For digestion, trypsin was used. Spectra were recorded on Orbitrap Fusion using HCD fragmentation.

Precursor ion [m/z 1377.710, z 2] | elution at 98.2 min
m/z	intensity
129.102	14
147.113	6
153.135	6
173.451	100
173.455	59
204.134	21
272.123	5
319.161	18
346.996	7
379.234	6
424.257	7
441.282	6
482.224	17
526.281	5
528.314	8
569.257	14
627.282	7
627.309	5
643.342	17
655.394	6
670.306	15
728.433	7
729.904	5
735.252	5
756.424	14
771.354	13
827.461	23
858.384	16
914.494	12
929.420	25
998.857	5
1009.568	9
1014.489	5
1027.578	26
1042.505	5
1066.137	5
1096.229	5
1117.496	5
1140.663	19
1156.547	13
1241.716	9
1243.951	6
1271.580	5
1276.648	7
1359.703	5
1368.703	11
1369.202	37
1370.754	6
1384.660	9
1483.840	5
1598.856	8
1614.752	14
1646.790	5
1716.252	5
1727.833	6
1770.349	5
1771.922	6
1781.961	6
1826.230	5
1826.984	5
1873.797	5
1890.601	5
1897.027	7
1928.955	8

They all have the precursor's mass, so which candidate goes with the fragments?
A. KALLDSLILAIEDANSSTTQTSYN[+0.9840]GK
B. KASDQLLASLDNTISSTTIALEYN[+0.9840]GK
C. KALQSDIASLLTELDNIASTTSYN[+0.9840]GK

It's C: KALQSDIASLLTELDNIASTTSYN[+0.9840]GK. Number of matched b and y ions: 6 for A, 10 for B and 28 for C.

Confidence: 0.99
Peak assignments:
147.113	y(1)
204.134	y(2)
319.161	y(3)
482.224	y(4)
569.257	y(5)
670.306	y(6)
771.354	y(7)
858.384	y(8)
929.420	y(9)
1042.505	y(10)
1156.547	y(11)
1271.580	y(12)
1384.660	y(13)
1614.752	y(15)
1727.833	y(16)
441.282	b(4)
528.314	b(5)
643.342	b(6)
756.424	b(7)
827.461	b(8)
914.494	b(9)
1027.578	b(10)
1140.663	b(11)
1241.716	b(12)
1370.754	b(13)
1483.840	b(14)
1598.856	b(15)
1897.027	b(18)
129.102	y(1)-H2O
424.257	b(4)-NH3
1009.568	b(10)-H2O
728.433	a(7)
1368.703	precursor-H2O^2+
1369.202	precursor-NH3^2+